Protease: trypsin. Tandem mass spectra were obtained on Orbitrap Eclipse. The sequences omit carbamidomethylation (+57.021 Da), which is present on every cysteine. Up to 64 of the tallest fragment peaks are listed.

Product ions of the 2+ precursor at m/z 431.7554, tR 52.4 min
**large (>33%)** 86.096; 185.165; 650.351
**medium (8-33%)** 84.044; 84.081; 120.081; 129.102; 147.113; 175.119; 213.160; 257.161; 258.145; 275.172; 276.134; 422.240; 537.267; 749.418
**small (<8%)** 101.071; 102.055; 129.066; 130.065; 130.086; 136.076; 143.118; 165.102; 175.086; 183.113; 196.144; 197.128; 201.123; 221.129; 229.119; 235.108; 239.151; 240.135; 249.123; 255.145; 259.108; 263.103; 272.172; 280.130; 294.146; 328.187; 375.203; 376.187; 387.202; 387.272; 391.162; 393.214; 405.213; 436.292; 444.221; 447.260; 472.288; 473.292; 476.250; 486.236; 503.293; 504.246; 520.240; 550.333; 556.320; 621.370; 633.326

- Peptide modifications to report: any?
  No modification to report.

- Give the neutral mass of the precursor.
  With 1.00728 as the proton mass, (m/z − 1.00728) × 2 = 861.496 Da.

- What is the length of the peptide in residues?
  Length: 7 residues.

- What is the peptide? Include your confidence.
  IVLDFQK
Posterior probability: 99%

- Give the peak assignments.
  immonium L/I 86.096; a2 185.165; y5 650.351; immonium F 120.081; y3 422.240; y6 749.418; y4 537.267; b2 213.160; internal-FQ 276.134; y2-NH3 258.145; y1-H2O 129.102; immonium K-NH3 84.081; y2 275.172; y1 147.113; y2-H2O 257.161; immonium Q-NH3 84.044; internal-LDF 376.187; internal-LD 229.119; internal-DF-CO 235.108; y1-NH3 130.086; internal-VLD 328.187; immonium Q 101.071; internal-LDFQ 504.246; internal-DFQ 391.162; internal-DF 263.103; y5-NH3 633.326; y4-NH3 520.240; internal-LD-CO 201.123; y3-NH3 405.213

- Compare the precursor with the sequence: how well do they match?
  Expected m/z 431.7553; deviation +0.3 ppm.